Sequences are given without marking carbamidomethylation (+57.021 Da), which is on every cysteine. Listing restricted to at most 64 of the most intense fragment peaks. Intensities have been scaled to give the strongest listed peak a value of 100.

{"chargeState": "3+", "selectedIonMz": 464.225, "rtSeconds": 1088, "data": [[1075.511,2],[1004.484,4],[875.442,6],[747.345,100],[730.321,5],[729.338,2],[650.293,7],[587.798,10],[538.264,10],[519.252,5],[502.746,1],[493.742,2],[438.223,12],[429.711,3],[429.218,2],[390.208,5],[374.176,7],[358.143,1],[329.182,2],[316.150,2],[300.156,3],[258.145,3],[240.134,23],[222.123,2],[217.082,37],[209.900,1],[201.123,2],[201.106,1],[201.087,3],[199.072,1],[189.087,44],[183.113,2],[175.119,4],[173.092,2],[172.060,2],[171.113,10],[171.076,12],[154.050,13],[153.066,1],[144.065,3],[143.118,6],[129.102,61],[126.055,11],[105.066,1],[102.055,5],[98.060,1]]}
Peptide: SEVAEKPMETNR
Chance of being right: 0.99
Molecular formula: C56H95N17O22S
Calculated mass: 1389.6558 Da
Share of listed intensity explained: 74%
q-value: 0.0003
Precursor neutral mass: 1389.653 Da
Stretches of unproven order: S1-E2, T10-N11
Assigned peaks:
ion	m/z
y6	747.345
a2	189.087
b2	217.082
int EK-H2O	240.134
y7²⁺	438.223
y9²⁺	538.264
int VA	171.113
y10²⁺	587.798
y6²⁺	374.176
y5	650.293
y7	875.442
int VA-CO	143.118
y3	390.208
imm(E)	102.055
y4	519.252
y6-NH3	730.321
y1	175.119
y8	1004.484
int AE	201.087
int EK	258.145
int EVA	300.156
y7-NH3²⁺	429.711
b3	316.150
int AE-CO	173.092
y8-H2O²⁺	493.742
y6-H2O	729.338
int AEK	329.182
y9	1075.511
y7-H2O²⁺	429.218
y8²⁺	502.746
int PME	358.143
b2-H2O	199.072

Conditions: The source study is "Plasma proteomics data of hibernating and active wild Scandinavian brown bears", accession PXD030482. The sample was prepared from Ursus arctos arctos. Proteins were subjected to digestion with trypsin. Instrument: Q Exactive HF, HCD.